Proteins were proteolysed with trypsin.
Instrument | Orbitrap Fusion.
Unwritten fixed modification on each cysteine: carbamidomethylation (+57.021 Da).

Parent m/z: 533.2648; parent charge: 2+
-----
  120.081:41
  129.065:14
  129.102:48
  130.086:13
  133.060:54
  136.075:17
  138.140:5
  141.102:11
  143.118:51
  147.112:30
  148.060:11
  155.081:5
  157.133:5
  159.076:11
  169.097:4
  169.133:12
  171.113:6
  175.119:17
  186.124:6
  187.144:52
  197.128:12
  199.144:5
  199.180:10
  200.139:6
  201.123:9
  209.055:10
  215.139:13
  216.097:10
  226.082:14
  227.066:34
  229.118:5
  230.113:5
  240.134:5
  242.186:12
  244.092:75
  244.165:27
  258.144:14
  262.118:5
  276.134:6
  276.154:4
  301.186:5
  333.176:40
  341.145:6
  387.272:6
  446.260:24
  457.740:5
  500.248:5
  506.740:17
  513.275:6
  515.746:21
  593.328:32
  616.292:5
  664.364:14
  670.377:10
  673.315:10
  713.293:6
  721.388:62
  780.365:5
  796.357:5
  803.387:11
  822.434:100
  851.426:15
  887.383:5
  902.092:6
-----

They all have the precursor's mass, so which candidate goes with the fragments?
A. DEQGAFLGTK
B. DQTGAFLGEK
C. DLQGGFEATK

Best fit: B
The number of matched b and y ions is 1 for A, 9 for B and 2 for C.

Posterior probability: 99%
Fragment matches: 822.43 [y8], 244.09 [b2], 721.39 [y7], 143.12 [int LG-28], 129.10 [y1-18], 120.08 [imm. F], 333.18 [y3], 227.07 [b2-17], 593.33 [y5], 147.11 [y1], 446.26 [y4], 226.08 [b2-18], 129.07 [int GA], 258.14 [y2-18], 664.36 [y6], 130.09 [y1-17], 159.08 [int TG], 216.10 [a2], 171.11 [int LG], 276.13 [int GAF], 230.11 [int QT], 276.15 [y2]